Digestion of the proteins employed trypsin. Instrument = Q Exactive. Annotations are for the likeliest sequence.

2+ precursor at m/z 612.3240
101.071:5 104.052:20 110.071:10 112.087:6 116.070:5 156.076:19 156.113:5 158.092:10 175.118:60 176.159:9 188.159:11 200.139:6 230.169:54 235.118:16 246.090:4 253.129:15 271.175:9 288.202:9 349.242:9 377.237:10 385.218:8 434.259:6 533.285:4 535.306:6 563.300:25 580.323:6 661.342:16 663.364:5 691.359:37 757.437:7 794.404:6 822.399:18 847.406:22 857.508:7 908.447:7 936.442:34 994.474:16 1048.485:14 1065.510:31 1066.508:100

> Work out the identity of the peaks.
- 175.118: y(1) +R
- 288.202: y(2) +I
- 533.285: y(4) +MN
- 661.342: y(5) +Q
- 847.406: y(7) +GE
- 377.237: b(1) +(tmt)-F
- 434.259: b(2) +G
- 563.300: b(3) +E
- 691.359: b(4) +Q
- 822.399: b(5) +M
- 936.442: b(6) +N
- 158.092: y(1)-NH3
- 271.175: y(2)-NH3
- 385.218: y(3)-NH3
- 349.242: a(1)
- 535.306: a(3)
- 663.364: a(4)
- 794.404: a(5)
- 908.447: a(6)
- 246.090: int(MN)
- 101.071: imm(Q)
- 104.052: imm(M)
- 112.087: imm(R-NH3)
- 230.169: cleaved tag

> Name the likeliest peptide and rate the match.
(tmt)-FGEQMNIR
Match probability: 99%

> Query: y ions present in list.
y1, y2, y4, y5 and y7.

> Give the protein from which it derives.
Ras-related protein Rab-35 (NEMVEDRAFT_v1g182353, A7RV85), residues 138 to 145.

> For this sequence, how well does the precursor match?
The theoretical m/z is 612.3238, which gives an error of +0.3 ppm.